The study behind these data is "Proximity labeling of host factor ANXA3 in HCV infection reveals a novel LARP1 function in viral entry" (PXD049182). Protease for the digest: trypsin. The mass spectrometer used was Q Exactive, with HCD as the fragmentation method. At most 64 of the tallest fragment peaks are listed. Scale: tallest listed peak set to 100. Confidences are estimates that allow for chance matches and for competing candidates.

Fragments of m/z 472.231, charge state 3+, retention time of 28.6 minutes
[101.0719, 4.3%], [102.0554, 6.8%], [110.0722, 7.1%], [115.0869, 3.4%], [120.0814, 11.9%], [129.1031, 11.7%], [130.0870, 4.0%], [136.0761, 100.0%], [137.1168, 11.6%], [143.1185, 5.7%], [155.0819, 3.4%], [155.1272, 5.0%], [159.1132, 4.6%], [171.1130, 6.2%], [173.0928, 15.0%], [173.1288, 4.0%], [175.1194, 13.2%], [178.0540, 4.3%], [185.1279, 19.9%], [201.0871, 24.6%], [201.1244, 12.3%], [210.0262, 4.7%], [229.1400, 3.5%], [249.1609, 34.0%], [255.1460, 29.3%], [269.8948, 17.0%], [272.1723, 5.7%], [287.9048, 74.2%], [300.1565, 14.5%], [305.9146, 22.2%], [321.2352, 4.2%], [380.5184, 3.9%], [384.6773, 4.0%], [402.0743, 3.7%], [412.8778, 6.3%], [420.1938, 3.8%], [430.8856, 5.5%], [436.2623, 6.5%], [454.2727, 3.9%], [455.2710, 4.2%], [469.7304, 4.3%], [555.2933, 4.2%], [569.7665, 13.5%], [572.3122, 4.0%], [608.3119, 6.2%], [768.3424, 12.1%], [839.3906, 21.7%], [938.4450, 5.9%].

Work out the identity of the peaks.
155.1272 = y1 +K[Label:13C(6)15N(2)], 321.2352 = y2 +R[Label:13C(6)15N(4)], 436.2623 = y3 +D, 608.3119 = y5 +GD, 768.3424 = y6 +C[Carbamidomethyl], 384.6773 = y6++, 839.3906 = y7 +A, 420.1938 = y7++, 938.4450 = y8 +V, 469.7304 = y8++, 569.7665 = y10++ +AE, 137.1168 = y1-H2O, 249.1609 = a2, 300.1565 = int(AEV), 102.0554 = imm E, 136.0761 = imm Y

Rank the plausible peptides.
1. YLAEVAC[Carbamidomethyl]GDDR[Label:13C(6)15N(4)]K[Label:13C(6)15N(2)] (near certain)

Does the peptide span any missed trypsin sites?
It has none.